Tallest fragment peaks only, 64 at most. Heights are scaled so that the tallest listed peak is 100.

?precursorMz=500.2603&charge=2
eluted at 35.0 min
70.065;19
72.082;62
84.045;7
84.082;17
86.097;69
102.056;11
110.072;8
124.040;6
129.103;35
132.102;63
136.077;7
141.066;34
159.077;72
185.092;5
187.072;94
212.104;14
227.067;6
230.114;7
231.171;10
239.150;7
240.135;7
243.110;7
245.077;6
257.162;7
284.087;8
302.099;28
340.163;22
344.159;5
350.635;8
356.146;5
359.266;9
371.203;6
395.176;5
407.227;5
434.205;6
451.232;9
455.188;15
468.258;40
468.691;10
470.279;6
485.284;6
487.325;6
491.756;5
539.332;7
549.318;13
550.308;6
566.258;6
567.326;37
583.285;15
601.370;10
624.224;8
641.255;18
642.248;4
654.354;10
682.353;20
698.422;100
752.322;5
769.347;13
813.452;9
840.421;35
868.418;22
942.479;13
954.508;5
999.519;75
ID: GEDPNQKVI (prob. 99%)
Formula: C42H70N12O16
Intensity explained: 77%
Bonds covered: 7 of 8
Protein: Cullin-2 (CUL2, Q13617)
Species: Homo sapiens
Precursor neutral mass: 998.506 Da
Assigned peaks: 70.065 imm P, 72.082 imm V, 84.045 imm E-H2O, 84.082 imm K-NH3, 86.097 imm L/I, 102.056 imm E, 132.102 y1, 159.077 a2, 187.072 b2, 212.104 PN internal, 227.067 ED-H2O internal, 231.171 y2, 243.110 NQ internal, 245.077 ED internal, 257.162 QK internal, 284.087 b3-H2O, 302.099 b3, 340.163 PNQ internal, 359.266 y3, 371.203 NQK internal, 407.227 y7(2+), 455.188 DPNQ internal, 468.258 PNQK internal, 487.325 y4, 567.326 PNQKV internal, 601.370 y5, 624.224 b6-NH3, 641.255 b6, 698.422 y6, 752.322 b7-NH3, 769.347 b7, 813.452 y7, 840.421 a8, 868.418 b8, 999.519 prec

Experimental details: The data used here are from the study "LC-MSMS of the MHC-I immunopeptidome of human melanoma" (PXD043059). This sample is of Homo sapiens origin. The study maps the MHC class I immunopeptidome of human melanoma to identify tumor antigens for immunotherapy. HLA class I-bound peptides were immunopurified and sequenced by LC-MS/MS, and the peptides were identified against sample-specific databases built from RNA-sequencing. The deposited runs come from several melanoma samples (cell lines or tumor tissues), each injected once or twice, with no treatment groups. Experimental condition: extract: MHC class I immunoprecipitated peptides. Keep in mind that nobody digested this sample with a protease before measuring it. Note that the instrument was orbitrap.